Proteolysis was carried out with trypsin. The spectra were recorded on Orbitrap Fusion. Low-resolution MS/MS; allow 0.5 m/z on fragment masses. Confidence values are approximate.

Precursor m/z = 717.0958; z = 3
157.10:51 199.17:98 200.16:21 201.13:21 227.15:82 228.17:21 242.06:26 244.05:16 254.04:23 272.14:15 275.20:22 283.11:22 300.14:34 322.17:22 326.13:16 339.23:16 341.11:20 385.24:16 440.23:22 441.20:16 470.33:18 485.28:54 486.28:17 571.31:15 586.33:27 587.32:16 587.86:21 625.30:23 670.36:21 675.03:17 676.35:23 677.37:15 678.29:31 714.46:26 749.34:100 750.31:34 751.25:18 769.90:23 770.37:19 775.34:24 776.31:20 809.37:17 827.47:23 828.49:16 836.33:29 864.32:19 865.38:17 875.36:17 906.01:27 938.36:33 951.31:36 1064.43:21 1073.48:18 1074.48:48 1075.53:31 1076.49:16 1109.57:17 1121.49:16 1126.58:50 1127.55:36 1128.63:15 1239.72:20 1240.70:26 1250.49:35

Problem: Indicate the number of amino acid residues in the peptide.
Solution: It has 20 residues.

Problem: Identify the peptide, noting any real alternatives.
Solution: ILLTGINGQLGNQLQTPLKK - near certain

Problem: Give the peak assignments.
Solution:
199.17: a2
227.15: b2
485.28: y4
1126.58: y10
1127.55: y10 13C
938.36: b18²⁺
906.01: y17²⁺
586.33: y5
714.46: y6
827.47: y7
769.90: y14²⁺
322.17: b3-H2O
275.20: y2
1239.72: y11
470.33: a5
486.28: y4 13C
1109.57: y10-NH3

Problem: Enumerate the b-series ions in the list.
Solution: b2 and b18.

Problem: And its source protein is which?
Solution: dTDP-4-dehydrorhamnose reductase (Tery_1344, Q116B5), residues 3 to 22.

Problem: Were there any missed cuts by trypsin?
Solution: Yes: after K19 (1 in all).